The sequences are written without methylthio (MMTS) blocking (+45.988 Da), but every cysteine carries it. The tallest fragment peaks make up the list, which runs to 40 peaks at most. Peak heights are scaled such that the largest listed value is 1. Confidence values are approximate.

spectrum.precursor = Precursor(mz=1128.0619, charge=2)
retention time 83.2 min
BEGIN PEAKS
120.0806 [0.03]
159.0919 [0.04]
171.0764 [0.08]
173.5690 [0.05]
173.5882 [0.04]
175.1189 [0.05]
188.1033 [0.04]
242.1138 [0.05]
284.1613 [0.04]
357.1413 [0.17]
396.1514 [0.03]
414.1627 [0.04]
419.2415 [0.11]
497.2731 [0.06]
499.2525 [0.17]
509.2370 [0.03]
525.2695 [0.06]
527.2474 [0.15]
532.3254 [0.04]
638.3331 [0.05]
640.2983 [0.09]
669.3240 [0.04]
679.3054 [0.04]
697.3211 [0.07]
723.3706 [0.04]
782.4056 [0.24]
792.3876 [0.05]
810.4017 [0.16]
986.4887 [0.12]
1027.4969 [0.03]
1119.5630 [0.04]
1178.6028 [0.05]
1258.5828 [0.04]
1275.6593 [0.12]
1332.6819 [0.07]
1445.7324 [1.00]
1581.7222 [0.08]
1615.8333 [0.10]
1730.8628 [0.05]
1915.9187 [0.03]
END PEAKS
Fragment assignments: 175.1189 [y1] | 640.2983 [y5] | 697.3211 [y6] | 810.4017 [y7] | 1445.7324 [b12] | 723.3706 [b12++] | 1615.8333 [b14] | 679.3054 [y6-H2O] | 792.3876 [y7-H2O] | 527.2474 [y9-NH3++] | 1119.5630 [p-NH3++]
Sequences that fit: {"TVEYSKARYSM[Oxidation]LIGQSYSR": "tentative, 60%"}
Precursor neutral mass: 2254.109 Da

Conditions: organism=Mus musculus. The study compares the lacrimal gland proteome of a mouse model of Sjögren's disease and aqueous-deficient dry eye with wild-type control mice. Lacrimal glands from 38-week-old male NOD-derived NOR/LtJ mice and age- and sex-matched BALB/c controls were analysed by label-free quantitative proteomics. The peptides result from digestion with trypsin. The spectra come from Orbitrap Fusion ETD, and fragmentation was by HCD.